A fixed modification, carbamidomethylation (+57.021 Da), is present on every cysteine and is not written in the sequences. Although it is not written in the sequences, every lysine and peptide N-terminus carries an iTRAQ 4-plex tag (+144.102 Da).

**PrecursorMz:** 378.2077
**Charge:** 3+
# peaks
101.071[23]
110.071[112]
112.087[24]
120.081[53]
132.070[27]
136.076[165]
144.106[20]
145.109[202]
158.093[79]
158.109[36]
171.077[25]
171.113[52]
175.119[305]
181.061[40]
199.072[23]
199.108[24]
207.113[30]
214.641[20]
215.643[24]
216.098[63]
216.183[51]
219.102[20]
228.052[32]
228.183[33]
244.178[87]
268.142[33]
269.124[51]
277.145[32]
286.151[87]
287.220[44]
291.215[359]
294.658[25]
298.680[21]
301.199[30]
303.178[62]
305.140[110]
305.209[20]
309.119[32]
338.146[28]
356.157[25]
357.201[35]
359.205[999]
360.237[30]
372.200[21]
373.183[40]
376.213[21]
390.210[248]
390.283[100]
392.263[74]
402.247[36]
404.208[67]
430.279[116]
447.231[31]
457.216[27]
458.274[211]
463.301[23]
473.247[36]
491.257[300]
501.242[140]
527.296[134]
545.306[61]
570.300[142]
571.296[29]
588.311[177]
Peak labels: 175.119 (y1), 303.178 (y2), 390.210 (y3), 491.257 (y4), 588.311 (y5), 294.658 (y5^2), 244.178 (b1), 359.205 (b2), 458.274 (b3), 545.306 (b4), 158.093 (y1-NH3), 286.151 (y2-NH3), 373.183 (y3-NH3), 473.247 (y4-H2O), 570.300 (y5-H2O), 527.296 (b4-H2O), 216.183 (a1), 430.279 (a3), 372.200 (parent-H2O^3), 171.113 (int. PT-CO), 199.108 (int. PT), 216.098 (int. SQ), 101.071 (imm Q), 112.087 (imm R-NH3), 145.109 (cleaved tag)
Proposed peptide: VDVSPTSQR
Reliability: 99%
Chemical formula: C44[13C]3H81N14[15N]O17; Theoretical neutral mass: 1131.6006 Da; Backbone bonds with an ion: 8 of 8; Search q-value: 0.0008; Protein: Aconitate hydratase, mitochondrial (Aco2, Q99KI0); Taxon: Mus musculus

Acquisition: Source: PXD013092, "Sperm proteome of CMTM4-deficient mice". Species of origin: Mus musculus. Conditions of this sample: material: sperm; itraq mix: Cmtm4 knockout and wild type. Proteins were subjected to digestion with trypsin. Measured on Q Exactive.